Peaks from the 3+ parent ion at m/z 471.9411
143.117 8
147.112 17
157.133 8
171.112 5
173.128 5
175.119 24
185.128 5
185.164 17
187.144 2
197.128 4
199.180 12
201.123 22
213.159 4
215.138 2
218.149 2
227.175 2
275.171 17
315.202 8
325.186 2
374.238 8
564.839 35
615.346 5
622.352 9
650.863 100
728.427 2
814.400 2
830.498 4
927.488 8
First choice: IGN[+0.9840]DRGLSILVGAK
P(correct): 98%
Modifications: deamidation on N3; Formula: C61H108N18O20; Precursor mass error: +1.9 ppm; Intensity explained: 79%; Cleavages seen: 9 of 13; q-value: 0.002; Measured neutral mass: 1412.801 Da
Identified fragments: a2+ (143.12); y1+ (147.11); b2+ (171.11); int. LV-CO (185.16); int. IL-CO (199.18); y2-NH3+ (201.12); int. LV (213.16); y2+ (218.15); int. IL (227.18); y3+ (275.17); y4+ (374.24); y11++ (564.84); y12++ (622.35); y13++ (650.86); b8+ (814.40); b9+ (927.49)

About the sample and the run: The protein sample was treated with trypsin for digestion. Recorded on Q Exactive HF.